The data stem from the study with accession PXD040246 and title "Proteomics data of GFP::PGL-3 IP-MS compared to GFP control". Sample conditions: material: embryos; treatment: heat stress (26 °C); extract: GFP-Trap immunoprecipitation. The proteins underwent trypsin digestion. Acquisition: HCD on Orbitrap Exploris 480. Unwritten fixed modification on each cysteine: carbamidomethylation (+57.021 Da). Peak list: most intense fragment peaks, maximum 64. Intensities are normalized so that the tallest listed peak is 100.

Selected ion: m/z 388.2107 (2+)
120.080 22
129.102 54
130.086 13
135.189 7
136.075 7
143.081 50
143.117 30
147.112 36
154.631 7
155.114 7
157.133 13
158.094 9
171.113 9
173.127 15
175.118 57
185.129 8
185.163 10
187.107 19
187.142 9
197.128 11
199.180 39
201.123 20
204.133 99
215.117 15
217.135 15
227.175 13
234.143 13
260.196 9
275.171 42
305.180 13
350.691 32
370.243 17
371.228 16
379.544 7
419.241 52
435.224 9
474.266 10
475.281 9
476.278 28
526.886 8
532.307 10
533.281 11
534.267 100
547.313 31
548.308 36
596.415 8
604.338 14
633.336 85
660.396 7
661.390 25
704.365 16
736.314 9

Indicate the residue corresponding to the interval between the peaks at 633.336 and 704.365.
Delta = 71.029; match: alanine (A) (residue mass 71.037).

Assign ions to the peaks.
143.081 = b2+ | 158.094 = y1-NH3+ | 175.118 = y1+ | 419.241 = y3+ | 534.267 = y4+ | 633.336 = y5+ | 704.365 = y6+

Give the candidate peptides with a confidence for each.
AAVDMLR [near certain]

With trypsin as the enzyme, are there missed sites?
It has none.

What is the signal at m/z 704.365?
You are looking at y6+ at m/z 704.365, which corresponds to the last 6 residues (AVDMLR), charge 1+.